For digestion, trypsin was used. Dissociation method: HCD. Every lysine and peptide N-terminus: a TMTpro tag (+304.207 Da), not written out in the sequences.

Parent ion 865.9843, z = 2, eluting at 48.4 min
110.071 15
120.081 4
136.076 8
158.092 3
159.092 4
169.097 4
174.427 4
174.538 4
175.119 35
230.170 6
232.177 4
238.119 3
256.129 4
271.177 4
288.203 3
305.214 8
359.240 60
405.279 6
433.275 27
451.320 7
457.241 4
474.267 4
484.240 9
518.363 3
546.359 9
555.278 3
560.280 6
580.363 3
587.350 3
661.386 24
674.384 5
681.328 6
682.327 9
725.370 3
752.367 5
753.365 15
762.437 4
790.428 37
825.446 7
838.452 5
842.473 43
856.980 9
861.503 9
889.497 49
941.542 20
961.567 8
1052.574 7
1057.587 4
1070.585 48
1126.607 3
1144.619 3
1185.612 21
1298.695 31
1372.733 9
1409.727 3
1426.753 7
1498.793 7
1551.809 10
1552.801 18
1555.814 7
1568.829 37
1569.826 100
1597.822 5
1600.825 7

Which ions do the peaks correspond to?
{"y1-17": 158.092, "int PA": 169.097, "y1": 175.119, "int PAS-18": 238.119, "int PAS": 256.129, "y2-17": 271.177, "y2": 288.203, "intact tag": 305.214, "y3": 359.240, "a1": 405.279, "b1": 433.275, "y4-17": 457.241, "y4": 474.267, "int PASID": 484.240, "a2": 518.363, "b2": 546.359, "int PASIDA": 555.278, "y5": 587.350, "b3": 661.386, "y6": 674.384, "a4": 762.437, "b4": 790.428, "y8-17": 825.446, "y8": 842.473, "prec-18^2+": 856.980, "a5": 861.503, "b5": 889.497, "y9": 941.542, "y10-18": 1052.574, "b7": 1057.587, "y10": 1070.585, "b8-18": 1126.607, "b8": 1144.619, "y11": 1185.612, "y12": 1298.695, "b10": 1372.733, "b11-17": 1426.753}

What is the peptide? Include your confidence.
QLDEVPASIDALR
Reliability: 0.99

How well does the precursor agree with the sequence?
Using the theoretical m/z of 865.9840, one obtains an error of +0.3 ppm.